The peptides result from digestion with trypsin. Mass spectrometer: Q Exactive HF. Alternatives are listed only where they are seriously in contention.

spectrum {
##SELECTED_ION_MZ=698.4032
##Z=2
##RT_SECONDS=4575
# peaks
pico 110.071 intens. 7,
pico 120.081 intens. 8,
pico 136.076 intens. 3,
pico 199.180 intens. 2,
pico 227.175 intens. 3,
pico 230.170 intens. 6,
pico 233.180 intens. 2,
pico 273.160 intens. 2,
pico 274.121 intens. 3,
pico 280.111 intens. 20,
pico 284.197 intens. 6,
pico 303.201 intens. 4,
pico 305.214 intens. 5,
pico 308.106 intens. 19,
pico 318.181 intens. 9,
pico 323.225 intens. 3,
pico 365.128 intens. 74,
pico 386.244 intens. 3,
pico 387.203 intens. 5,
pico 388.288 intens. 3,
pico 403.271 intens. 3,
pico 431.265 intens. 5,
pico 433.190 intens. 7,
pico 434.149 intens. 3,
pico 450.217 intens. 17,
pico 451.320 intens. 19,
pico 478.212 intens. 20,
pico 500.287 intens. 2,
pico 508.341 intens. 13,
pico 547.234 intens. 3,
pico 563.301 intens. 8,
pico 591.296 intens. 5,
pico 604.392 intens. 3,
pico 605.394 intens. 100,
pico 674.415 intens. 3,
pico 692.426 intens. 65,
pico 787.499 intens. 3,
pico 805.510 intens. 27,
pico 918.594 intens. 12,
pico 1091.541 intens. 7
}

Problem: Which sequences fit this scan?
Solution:
- C[Carbamidomethyl]FGLLLSPGK[TMTpro]	99%

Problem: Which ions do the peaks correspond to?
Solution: 120.081 [imm. F] | 199.180 [internal LL-CO] | 227.175 [internal LL] | 280.111 [a2+] | 284.197 [internal GLL] | 305.214 [intact tag] | 308.106 [b2+] | 318.181 [internal FGL] | 365.128 [b3+] | 431.265 [internal FGLL] | 450.217 [a4+] | 451.320 [y1+] | 478.212 [b4+] | 508.341 [y2+] | 563.301 [a5+] | 591.296 [b5+] | 605.394 [y3+] | 674.415 [y4-H2O+] | 692.426 [y4+] | 787.499 [y5-H2O+] | 805.510 [y5+] | 918.594 [y6+]

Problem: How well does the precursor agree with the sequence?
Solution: Compared with the calculated m/z (698.4031), the error amounts to +0.1 ppm.

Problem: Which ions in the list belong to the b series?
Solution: b2, b3, b4 and b5.